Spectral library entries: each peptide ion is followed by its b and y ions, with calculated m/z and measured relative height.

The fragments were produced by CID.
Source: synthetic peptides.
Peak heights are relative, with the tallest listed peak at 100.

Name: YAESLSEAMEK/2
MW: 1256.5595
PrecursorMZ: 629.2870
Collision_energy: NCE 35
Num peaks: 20
235.108 29 b2
276.155 4 y2
364.150 16 b3
407.196 10 y3
451.182 10 b4
478.233 15 y4
512.237 8 y9 2+
547.755 5 y10 2+
564.266 31 b5
607.276 24 y5
651.298 4 b6
694.308 100 y6
780.341 4 b7
807.392 23 y7
851.378 6 b8
894.424 53 y8
982.419 5 b9
1023.466 69 y9
1094.503 9 y10
1111.461 5 b10

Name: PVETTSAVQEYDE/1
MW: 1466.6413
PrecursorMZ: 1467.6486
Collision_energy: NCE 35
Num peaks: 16
427.219 3 b4
528.266 2 b5
615.298 5 b6
683.252 9 y5
686.336 22 b7
782.320 5 y6
785.404 51 b8
853.357 4 y7
913.463 31 b9
940.389 8 y8
1041.437 7 y9
1042.505 62 b10
1142.485 7 y10
1205.568 57 b11
1271.527 6 y11
1320.595 100 b12

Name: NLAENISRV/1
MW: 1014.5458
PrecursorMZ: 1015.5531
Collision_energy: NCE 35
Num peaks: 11
361.219 3 y3
428.214 7 b4
474.303 5 y4
542.257 9 b5
588.346 100 y5
655.341 29 b6
717.389 4 y6
742.373 4 b7
788.426 8 y7
898.474 60 b8
901.510 11 y8

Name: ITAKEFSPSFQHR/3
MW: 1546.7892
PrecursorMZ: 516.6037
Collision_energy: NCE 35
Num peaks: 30
175.119 6 y1
215.139 10 b2
272.160 2 b5 2+
294.156 9 y4 2+
312.178 13 y2
337.672 2 y5 2+
386.198 100 y6 2+
389.211 4 b7 2+
414.271 3 b4
429.714 13 y7 2+
437.737 3 b8 2+
440.236 23 y3
481.253 6 b9 2+
503.249 11 y8 2+
543.314 5 b5
567.770 7 y9 2+
587.305 31 y4
618.817 3 b11 2+
631.817 18 y10 2+
667.336 100 y11 2+
674.337 35 y5
687.346 8 b12 2+
690.382 8 b6
717.860 68 y12 2+
771.390 28 y6
777.414 38 b7
858.422 4 y7
961.499 5 b9
1005.490 3 y8
1134.533 2 y9

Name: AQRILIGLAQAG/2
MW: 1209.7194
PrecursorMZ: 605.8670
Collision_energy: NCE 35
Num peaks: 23
200.103 4 b2
275.135 4 y3
346.172 9 y4
356.204 4 b3
433.285 5 b8 2+
459.256 3 y5
468.803 7 b9 2+
469.288 7 b4
506.319 5 y10 2+
516.278 20 y6
532.832 52 b10 2+
568.351 100 b11 2+
570.348 5 y11 2+
582.372 16 b5
629.362 11 y7
695.456 38 b6
742.446 4 y8
752.478 5 b7
855.530 2 y9
865.562 32 b8
936.599 15 b9
1011.631 2 y10
1064.657 2 b10